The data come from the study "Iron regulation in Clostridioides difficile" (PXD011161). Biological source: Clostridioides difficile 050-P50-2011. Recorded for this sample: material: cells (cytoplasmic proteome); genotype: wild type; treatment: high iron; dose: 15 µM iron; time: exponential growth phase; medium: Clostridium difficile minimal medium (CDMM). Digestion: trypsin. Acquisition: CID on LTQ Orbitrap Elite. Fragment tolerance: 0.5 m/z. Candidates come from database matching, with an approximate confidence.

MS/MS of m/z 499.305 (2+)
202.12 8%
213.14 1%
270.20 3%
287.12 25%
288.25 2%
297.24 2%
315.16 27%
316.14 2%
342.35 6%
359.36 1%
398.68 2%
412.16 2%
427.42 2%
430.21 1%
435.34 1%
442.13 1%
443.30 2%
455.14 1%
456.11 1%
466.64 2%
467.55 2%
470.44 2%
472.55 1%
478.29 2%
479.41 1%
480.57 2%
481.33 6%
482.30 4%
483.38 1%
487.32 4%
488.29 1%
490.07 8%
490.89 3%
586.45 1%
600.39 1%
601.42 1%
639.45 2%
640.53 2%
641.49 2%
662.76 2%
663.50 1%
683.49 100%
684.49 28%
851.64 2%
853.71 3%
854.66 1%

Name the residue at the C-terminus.
Lysine [K].

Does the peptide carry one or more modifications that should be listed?
No modifications to list.

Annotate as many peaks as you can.
487.32: y5, 683.49: y7, 853.71: y9, 202.12: b3, 315.16: b4, 851.64: b10, 287.12: a4, 490.07: parent-H2O²⁺, 488.29: y5 iso1, 684.49: y7 iso1, 854.66: y9 iso1

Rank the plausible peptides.
SGGLPVGALVK
P(correct): 99%